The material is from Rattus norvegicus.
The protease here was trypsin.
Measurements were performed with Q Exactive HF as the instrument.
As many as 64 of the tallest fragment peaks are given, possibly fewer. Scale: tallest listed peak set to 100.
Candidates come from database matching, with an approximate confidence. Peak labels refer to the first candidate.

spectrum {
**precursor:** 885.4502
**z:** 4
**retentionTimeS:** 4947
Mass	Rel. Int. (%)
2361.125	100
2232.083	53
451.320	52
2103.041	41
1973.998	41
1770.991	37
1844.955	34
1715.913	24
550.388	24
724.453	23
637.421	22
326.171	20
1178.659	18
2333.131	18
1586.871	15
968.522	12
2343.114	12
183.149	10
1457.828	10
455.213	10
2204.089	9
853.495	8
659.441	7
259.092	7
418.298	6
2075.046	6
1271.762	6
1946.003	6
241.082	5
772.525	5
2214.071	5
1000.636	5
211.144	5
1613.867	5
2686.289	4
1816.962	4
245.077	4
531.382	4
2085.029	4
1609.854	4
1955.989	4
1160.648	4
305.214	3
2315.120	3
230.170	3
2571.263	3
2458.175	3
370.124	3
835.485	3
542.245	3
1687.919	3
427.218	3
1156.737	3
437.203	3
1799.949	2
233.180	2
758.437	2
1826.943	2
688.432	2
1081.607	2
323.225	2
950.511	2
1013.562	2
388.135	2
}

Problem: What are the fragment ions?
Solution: 451.32 is y1 +K[+304.2071]; 550.39 is y2 +V; 637.42 is y3 +S; 724.45 is y4 +S; 853.50 is y5 +E; 968.52 is y6 +D; 1081.61 is y7 +L; 1178.66 is y8 +P; 418.30 is b1 +[+304.2071]-L; 531.38 is b2 +L; 659.44 is b3 +Q; 772.53 is b4 +I; 1000.64 is b6 +ID; 1156.74 is b7 +R; 1271.76 is b8 +D; 1457.83 is b10 +GE; 1586.87 is b11 +E; 1715.91 is b12 +E; 1844.96 is b13 +E; 1974.00 is b14 +E; 2103.04 is b15 +E; 2232.08 is b16 +E; 2361.13 is b17 +E; 2458.18 is b18 +P; 2571.26 is b19 +L; 2686.29 is b20 +D; 835.49 is y5-H2O; 950.51 is y6-H2O; 1160.65 is y8-H2O; 1826.94 is b13-H2O; 1955.99 is b14-H2O; 2085.03 is b15-H2O; 2214.07 is b16-H2O; 2343.11 is b17-H2O; 1687.92 is a12; 1816.96 is a13; 1946.00 is a14; 2075.05 is a15; 2204.09 is a16; 2333.13 is a17; 183.15 is int(PL-CO); 211.14 is int(PL); 241.08 is int(EE-H2O); 245.08 is int(DE); 259.09 is int(EE); 326.17 is int(PLD); 370.12 is int(EEE-H2O); 388.14 is int(EEE); 455.21 is int(EPLD); 542.25 is int(PLDES); 305.21 is tag ion

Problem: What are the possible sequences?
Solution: [+304.2071]-LLQIIDRDGEEEEEEEEPLDESSVK[+304.2071] (0.99)

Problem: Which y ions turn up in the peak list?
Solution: y1, y2, y3, y4, y5, y6, y7 and y8.

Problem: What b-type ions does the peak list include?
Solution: b1, b2, b3, b4, b6, b7, b8, b10, b11, b12, b13, b14, b15, b16, b17, b18, b19 and b20.